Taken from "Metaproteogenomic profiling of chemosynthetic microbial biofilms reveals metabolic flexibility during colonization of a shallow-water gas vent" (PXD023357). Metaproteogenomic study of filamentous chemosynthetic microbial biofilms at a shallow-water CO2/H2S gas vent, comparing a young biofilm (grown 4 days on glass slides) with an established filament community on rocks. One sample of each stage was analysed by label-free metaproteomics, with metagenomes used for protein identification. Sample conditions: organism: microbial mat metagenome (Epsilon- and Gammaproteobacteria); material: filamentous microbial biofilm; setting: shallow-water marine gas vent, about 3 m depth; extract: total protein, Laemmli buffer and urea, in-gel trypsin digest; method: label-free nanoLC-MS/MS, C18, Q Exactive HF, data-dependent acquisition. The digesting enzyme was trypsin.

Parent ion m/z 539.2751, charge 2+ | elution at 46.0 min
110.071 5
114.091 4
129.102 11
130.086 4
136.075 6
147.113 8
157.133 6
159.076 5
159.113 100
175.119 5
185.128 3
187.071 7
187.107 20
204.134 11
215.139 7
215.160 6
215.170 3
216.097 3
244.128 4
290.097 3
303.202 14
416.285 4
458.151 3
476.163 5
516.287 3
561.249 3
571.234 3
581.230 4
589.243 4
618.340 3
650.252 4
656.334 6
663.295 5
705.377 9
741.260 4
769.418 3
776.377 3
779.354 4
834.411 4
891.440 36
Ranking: {"SVGESSDIVGK": 0.99}
Calculated mass: 1076.5350 Da | Mass error: +0.6 ppm | Stretches of unproven order: S1-V2, S6-D7
Marked peaks:
110.071 5 n/a
114.091 4 n/a
129.102 11 y1-H2O
130.086 4 y1-NH3
136.075 6 n/a
147.113 8 y1
157.133 6 n/a
159.076 5 internal GE-CO
159.113 100 a2
175.119 5 n/a
185.128 3 n/a
187.071 7 internal GE
187.107 20 b2
204.134 11 y2
215.139 7 n/a
215.160 6 n/a
215.170 3 n/a
216.097 3 n/a
244.128 4 b3
290.097 3 internal SSD
303.202 14 y3
416.285 4 y4
458.151 3 n/a
476.163 5 n/a
516.287 3 n/a
561.249 3 n/a
571.234 3 n/a
581.230 4 n/a
589.243 4 n/a
618.340 3 y6
650.252 4 n/a
656.334 6 n/a
663.295 5 n/a
705.377 9 y7
741.260 4 n/a
769.418 3 n/a
776.377 3 n/a
779.354 4 n/a
834.411 4 y8
891.440 36 y9